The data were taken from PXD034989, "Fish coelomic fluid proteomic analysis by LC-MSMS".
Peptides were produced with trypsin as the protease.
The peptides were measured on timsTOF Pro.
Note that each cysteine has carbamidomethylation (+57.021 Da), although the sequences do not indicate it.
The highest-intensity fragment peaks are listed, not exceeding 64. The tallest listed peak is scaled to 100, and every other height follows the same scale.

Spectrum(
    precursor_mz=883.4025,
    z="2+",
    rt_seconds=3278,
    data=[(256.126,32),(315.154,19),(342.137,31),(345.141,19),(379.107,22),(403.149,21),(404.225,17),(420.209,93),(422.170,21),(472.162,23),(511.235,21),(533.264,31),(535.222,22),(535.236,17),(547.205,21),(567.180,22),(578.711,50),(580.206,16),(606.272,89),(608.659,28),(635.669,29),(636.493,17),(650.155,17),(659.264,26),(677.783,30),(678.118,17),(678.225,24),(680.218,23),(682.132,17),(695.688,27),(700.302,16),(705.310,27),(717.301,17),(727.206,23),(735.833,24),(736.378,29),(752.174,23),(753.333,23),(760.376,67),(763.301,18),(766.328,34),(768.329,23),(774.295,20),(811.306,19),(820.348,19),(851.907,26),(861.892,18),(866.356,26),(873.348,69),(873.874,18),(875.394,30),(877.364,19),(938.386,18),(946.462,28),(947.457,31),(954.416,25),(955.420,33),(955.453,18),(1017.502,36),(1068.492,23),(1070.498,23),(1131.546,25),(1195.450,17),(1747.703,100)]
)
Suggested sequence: M[Oxidation]VSDVSNAWGGLEGAEK
Probability: 0.90
Calculated monoisotopic mass: 1764.7989 Da; Intensity explained: 13%; Order taken from the database: M1-S6, G10-L12, E13-K17
Peak identities: 760.376 [y8], 1017.502 [y10], 533.264 [y5], 947.457 [y9 13C], 946.462 [y9], 1131.546 [y11], 820.348 [b8]